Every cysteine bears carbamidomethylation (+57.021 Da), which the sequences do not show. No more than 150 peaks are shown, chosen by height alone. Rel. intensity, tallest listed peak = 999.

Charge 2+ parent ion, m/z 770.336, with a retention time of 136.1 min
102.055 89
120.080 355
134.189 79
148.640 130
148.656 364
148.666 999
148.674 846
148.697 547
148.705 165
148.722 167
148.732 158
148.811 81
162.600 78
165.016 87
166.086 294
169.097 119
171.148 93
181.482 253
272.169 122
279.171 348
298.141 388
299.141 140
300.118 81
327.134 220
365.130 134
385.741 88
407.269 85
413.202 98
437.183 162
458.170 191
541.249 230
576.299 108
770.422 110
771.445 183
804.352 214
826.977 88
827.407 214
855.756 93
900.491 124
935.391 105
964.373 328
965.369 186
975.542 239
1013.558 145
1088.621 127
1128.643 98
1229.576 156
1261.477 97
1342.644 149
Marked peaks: 166.09: y1 +F, 279.17: y2 +L, 576.30: y5 +PAE, 327.13: b2 +YY, 804.35: b6, 964.37: b7 +C, 1261.48: b10 +PAE, 298.14: internal PAE, 365.13: internal CGF, 437.18: internal YLC, 458.17: internal CPAE, 102.06: E immonium, 120.08: F immonium, 299.14: internal PAE M+1, 965.37: b7 M+1
First choice: YYLCGFCPAELF - leaning, 80%
Measured neutral mass: 1538.657 Da

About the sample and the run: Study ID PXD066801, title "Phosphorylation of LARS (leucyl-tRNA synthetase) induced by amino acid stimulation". Sampled organism(s): Homo sapiens. The study asks which post-translational modifications leucyl-tRNA synthetase (LARS) acquires when cells are stimulated with amino acids, linked to its lysosomal, mTORC1-activating role. FLAG-tagged LARS expressed in HEK293T cells was affinity-purified after 24 h amino acid starvation or after 1 h amino acid restimulation, and the LARS gel band was analysed for phosphorylation. Sample conditions: strain: HEK293T; material: cells; genotype: overexpression of FLAG-tagged LARS; extract: anti-FLAG affinity purification, in-gel digest of LARS band. Proteolytic enzyme: trypsin. Spectra from Orbitrap Eclipse.